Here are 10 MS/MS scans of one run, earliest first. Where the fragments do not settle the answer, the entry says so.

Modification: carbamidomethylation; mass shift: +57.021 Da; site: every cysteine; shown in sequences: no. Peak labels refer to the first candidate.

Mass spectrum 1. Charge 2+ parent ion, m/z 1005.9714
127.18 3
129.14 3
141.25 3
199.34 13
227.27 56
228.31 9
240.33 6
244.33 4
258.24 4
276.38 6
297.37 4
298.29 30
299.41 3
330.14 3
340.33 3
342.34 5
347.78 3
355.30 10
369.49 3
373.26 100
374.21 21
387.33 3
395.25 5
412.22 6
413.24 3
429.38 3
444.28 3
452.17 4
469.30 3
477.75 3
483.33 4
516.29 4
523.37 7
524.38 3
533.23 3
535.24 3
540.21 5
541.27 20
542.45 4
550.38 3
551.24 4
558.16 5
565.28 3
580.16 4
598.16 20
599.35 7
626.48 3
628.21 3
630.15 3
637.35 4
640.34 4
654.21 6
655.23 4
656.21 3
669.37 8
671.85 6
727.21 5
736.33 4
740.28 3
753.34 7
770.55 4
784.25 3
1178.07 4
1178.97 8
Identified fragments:
  373.26 y(4)
  444.28 y(5) +A
  541.27 y(6) +P
  598.16 y(7) +G
  669.37 y(8) +A
  342.34 b(3) +LGK(carb)
  429.38 b(4) +S
  770.55 b(7) +NQV
  129.14 y(2)-18
  258.24 y(3)-18
  355.30 y(4)-18
  523.37 y(6)-18
  412.22 b(4)-17
  753.34 b(7)-17
  374.21 y(4) 13C
  524.38 y(6)-18 13C
  542.45 y(6) 13C
  599.35 y(7) 13C
Top hit: LGK(carb)SNQVEAEGADAGPAPEAG
Posterior probability: 0.85
Other contenders: none
Modifications: carbamylation on K3

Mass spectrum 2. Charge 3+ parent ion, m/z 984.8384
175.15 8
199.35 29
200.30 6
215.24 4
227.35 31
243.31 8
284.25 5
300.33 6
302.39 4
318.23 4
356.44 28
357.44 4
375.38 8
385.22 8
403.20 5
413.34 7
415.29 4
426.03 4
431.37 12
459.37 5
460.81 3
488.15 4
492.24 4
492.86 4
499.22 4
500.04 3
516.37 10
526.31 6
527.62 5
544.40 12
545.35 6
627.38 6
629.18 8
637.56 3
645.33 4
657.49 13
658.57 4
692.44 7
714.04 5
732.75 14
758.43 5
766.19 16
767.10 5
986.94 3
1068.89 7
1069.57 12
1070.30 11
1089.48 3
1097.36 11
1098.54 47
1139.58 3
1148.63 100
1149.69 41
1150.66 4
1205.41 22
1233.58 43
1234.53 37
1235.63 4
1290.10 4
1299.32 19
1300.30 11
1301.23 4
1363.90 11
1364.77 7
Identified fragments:
  175.15 y(1) +R
  692.44 y(6)
  1097.36 y(20)(2+)
  766.19 y(21)(3+) +T
  1233.58 y(23)(2+) +GI
  227.35 b(2) +IL
  356.44 b(3) +E
  544.40 b(5) +MG
  657.49 b(6) +I
  758.43 b(7) +T
  1098.54 b(11)
  526.31 b(5)-18
  199.35 a(2)
  516.37 a(5)
  357.44 b(3) 13C
  658.57 b(6) 13C
Top hit: ILEMGITGPEGHALSRPEELEAEAVFR picked at isotope +1
Posterior probability: 0.50
Other contenders: ILEMGITGPEGHALSR(cit)PEELEAEAVFR - 0.10
The 1 Da shift has two readings: isotope or deamidation.

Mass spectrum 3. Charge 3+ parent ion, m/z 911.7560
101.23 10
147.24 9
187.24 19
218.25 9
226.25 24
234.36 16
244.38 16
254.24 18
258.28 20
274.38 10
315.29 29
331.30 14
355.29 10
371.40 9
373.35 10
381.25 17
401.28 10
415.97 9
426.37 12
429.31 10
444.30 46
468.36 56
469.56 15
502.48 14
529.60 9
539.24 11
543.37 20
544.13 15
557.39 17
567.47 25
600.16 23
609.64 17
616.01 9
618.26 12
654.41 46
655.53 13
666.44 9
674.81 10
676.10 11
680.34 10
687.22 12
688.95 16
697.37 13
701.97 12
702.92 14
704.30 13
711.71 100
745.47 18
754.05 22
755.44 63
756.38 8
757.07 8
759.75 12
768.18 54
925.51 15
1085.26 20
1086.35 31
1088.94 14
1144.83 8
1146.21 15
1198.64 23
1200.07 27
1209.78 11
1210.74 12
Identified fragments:
  147.24 y(1) +K
  234.36 y(2) +S
  381.25 y(3) +F
  468.36 y(4) +S
  567.47 y(5) +V
  654.41 y(6) +S
  755.44 y(7) +T
  925.51 y(9) +GI
  543.37 y(10)(2+) +C
  1198.64 y(11) +I
  600.16 y(11)(2+)
  1088.94 y(19)(2+)
  1209.78 y(21)(2+) +EL
  187.24 b(2) +AD
  315.29 b(3) +Q
  444.30 b(4) +E
  557.39 b(5) +L
  704.30 b(6) +M(ox)
  711.71 b(12)(2+)
  768.18 b(13)(2+) +I
  426.37 b(4)-18
  469.56 y(4) 13C
  655.53 y(6) 13C
  756.38 y(7) 13C
Top hit: ADQELM(ox)TYSHDNIICGITSVSFSK picked at isotope +1
Posterior probability: 0.45
Other contenders: ADQELM(ox)TYSHDN(deam)IICGITSVSFSK - 0.35
The 1 Da shift has two readings: isotope or deamidation.

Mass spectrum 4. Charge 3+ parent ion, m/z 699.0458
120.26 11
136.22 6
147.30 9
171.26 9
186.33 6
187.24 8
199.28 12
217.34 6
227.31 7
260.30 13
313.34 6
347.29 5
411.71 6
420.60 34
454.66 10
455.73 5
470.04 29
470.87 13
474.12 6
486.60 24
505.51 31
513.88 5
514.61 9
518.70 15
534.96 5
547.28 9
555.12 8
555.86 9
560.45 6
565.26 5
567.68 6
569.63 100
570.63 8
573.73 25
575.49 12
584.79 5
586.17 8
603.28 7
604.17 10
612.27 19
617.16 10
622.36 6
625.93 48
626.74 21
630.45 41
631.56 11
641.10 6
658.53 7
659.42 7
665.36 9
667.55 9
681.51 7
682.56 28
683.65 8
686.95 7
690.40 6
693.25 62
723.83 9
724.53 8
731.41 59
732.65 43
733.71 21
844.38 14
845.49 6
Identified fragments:
  147.30 y(1) +K
  260.30 y(2) +L
  486.60 y(4) +PE
  630.45 y(6) +GS
  731.41 y(7) +T
  665.36 y(18)(3+)
  199.28 b(2) +TP
  420.60 b(7)(2+)
  470.04 b(8)(2+) +V
  505.51 b(9)(2+) +A
  569.63 b(10)(2+) +Q
  625.93 b(11)(2+) +L
  682.56 b(12)(2+) +L
  617.16 b(11)-18(2+)
  171.26 a(2)
  844.38 y(8) or b(16)-18(2+)
  120.26 Imm-F
  631.56 y(6) 13C
Top hit: TPFQVEHVAQLLTGSPELK picked at isotope +1
Posterior probability: 0.85
Other contenders: none
Modifications: none

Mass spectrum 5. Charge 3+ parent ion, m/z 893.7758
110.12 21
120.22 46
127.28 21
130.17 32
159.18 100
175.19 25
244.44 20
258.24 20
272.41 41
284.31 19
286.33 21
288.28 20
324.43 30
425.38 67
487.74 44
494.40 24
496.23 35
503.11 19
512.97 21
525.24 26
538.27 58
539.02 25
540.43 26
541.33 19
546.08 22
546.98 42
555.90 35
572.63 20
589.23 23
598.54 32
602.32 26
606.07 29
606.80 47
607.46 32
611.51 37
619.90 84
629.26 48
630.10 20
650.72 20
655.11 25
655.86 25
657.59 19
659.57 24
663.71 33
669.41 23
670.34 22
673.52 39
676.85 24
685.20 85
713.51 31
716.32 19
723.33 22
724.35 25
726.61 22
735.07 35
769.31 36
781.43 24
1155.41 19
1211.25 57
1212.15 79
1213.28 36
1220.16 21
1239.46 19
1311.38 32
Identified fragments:
  175.19 y(1) +R
  288.28 y(2) +L
  425.38 y(3) +H
  540.43 y(4) +D
  669.41 y(5) +E
  494.40 b(4)
  723.33 b(6) +ND
  629.26 b(10)(2+)
  685.20 b(11)(2+) +L
  735.07 b(12)(2+) +V
  781.43 y(6)-17
  619.90 b(10)-18(2+)
  110.12 Imm-H
  120.22 Imm-F
  159.18 Imm-W
Top hit: GIWHNDNK(carb)TFLVWINEEDHLR
Posterior probability: 0.65
Other contenders: none

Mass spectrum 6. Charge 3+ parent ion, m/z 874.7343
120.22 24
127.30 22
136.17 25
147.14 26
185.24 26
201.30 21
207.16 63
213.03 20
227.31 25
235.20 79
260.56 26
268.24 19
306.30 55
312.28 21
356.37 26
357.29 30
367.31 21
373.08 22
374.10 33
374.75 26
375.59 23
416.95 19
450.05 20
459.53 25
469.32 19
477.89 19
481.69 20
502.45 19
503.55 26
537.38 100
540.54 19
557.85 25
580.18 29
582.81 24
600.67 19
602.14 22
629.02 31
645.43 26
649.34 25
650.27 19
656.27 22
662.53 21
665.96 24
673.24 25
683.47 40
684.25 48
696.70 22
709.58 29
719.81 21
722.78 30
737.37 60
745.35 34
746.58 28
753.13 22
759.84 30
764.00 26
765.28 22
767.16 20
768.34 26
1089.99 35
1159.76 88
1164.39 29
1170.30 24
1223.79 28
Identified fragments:
  147.14 y(1) +K
  374.10 y(3) +NL
  537.38 y(4) +Y
  737.37 y(6) +SI
  235.20 b(2) +AY
  306.30 b(3) +A
  683.47 b(14)(2+)
  356.37 y(3)-18
  357.29 y(3)-17
  207.16 a(2)
  120.22 Imm-F
  136.17 Imm-Y
Top hit: AYAPSGNFVACGGLDNMCSIYNLK
Posterior probability: 0.90
Other contenders: none
Modifications: only the fixed ones
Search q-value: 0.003
Cleavage: one end was not made by the enzyme

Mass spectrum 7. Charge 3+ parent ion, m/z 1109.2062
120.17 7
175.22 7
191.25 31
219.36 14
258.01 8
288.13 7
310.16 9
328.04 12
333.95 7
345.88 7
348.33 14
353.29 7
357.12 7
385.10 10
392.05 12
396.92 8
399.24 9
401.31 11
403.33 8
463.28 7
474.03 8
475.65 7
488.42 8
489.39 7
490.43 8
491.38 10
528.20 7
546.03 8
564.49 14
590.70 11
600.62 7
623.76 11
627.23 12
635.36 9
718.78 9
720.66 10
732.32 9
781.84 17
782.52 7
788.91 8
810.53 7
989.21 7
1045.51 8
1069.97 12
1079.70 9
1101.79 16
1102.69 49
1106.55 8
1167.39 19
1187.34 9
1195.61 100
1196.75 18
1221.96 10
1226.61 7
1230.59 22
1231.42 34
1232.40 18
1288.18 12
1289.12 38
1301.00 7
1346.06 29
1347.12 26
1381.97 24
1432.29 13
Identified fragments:
  175.22 y(1) +R
  401.31 y(3) +PE
  600.62 y(5) +AQ
  810.53 y(7) +PL
  1221.96 y(12)
  989.21 y(18)(2+)
  1195.61 y(22)(2+)
  1288.18 y(24)(2+) +DA
  1346.06 y(25)(2+) +D
  219.36 b(2) +AF
  348.33 b(3) +E
  463.28 b(4) +D
  564.49 b(5) +T
  635.36 b(6) +A
  732.32 b(7)-18
  191.25 a(2)
  120.17 Imm-F
Top hit: AFEDTADDAGELIEERPPFPAATAPLAQPER picked at isotope +1
Posterior probability: 0.75
Other contenders: none

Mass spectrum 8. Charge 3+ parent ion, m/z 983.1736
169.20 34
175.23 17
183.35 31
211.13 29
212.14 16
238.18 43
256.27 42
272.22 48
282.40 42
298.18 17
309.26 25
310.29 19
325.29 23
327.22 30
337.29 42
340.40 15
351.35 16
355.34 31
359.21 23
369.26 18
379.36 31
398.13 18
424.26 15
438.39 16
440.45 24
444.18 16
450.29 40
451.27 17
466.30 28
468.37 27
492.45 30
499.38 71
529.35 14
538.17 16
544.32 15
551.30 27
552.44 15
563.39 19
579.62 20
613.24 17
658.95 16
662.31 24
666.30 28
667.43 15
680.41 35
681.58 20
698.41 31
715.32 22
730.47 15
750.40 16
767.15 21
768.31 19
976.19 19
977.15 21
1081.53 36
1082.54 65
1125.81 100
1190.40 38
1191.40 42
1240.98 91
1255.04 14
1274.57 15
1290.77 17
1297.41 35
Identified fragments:
  175.23 y(1) +R
  272.22 y(2) +P
  538.17 y(4) +HE
  1274.57 y(10)
  977.15 y(18)(2+)
  1082.54 y(20)(2+) +PL
  1125.81 y(21)(2+) +S
  1190.40 y(22)(2+) +E
  1240.98 y(23)(2+) +T
  1297.41 y(24)(2+) +L
  256.27 b(3) +GPT
  355.34 b(4) +V
  468.37 b(5) +L
  698.41 b(7) +TE
  238.18 b(3)-18
  337.29 b(4)-18
  450.29 b(5)-18
  551.30 b(6)-18
  680.41 b(7)-18
  440.45 a(5)
  451.27 b(5)-18 13C
  681.58 b(7)-18 13C
Top hit: GPTVLTESPLPALPASAATFLMDQ(deam)HEPR
Posterior probability: 0.50
Other contenders: GPTVLTESPLPALPASAATFLMDQHEPR picked at isotope +1 - 0.25
The 1 Da shift has two readings: isotope or deamidation.

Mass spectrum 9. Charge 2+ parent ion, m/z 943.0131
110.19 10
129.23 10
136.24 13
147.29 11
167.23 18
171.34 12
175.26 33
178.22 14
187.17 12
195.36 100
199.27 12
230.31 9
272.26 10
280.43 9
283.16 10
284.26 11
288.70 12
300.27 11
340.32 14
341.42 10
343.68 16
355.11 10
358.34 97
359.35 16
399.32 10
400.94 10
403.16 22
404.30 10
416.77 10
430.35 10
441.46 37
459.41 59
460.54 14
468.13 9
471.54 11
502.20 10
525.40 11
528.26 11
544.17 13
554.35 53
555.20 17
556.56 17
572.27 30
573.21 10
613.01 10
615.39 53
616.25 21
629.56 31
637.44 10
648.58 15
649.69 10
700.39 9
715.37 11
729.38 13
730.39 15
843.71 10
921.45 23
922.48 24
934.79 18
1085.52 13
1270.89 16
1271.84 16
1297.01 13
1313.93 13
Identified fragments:
  175.26 y(1) +R
  403.16 y(3) +LD
  502.20 y(4) +V
  615.39 y(5) +L
  730.39 y(6) +D
  843.71 y(7) +I
  1085.52 y(9) +EI
  1313.93 y(11) +GK(carb)
  195.36 b(2) +GH
  358.34 b(3) +Y
  459.41 b(4) +T
  572.27 b(5) +I
  629.56 b(6) +G
  1270.89 b(11)
  272.26 y(2)-18
  340.32 b(3)-18
  441.46 b(4)-18
  554.35 b(5)-18
  167.23 a(2)
  110.19 Imm-H
  136.24 Imm-Y
  359.35 b(3) 13C
  460.54 b(4) 13C
  555.20 b(5)-18 13C
  573.21 b(5) 13C
  616.25 y(5) 13C
Top hit: GHYTIGK(carb)EIIDLVLDR
Posterior probability: 0.90
Other contenders: none
Modifications: carbamylation on K7
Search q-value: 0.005

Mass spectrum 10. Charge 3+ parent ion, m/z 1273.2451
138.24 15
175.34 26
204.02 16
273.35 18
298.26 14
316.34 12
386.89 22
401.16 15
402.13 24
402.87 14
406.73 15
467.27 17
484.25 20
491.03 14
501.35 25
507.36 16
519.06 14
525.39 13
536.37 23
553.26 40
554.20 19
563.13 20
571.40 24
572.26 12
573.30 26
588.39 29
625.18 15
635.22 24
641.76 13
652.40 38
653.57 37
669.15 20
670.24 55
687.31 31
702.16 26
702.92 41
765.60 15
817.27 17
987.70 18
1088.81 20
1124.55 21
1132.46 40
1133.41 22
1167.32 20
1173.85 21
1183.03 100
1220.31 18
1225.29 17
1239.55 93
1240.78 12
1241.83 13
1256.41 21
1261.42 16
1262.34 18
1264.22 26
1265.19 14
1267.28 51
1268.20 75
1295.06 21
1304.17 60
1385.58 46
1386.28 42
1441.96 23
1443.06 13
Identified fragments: no ion series assigned
Top hit: unidentified

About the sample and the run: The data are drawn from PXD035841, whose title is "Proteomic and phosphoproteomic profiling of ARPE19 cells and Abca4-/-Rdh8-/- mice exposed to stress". The study covers Homo sapiens and Mus musculus. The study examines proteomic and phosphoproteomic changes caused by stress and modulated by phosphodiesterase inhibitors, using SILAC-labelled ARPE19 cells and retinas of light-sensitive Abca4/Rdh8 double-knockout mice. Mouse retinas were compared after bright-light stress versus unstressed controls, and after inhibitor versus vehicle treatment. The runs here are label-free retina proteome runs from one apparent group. Experimental condition: genotype: Abca4-/-Rdh8-/- double knockout; material: retina. The proteins underwent trypsin digestion. Fragmentation: HCD; instrument: Orbitrap Fusion Lumos. The fragment scans are low resolution (about ±0.5 m/z).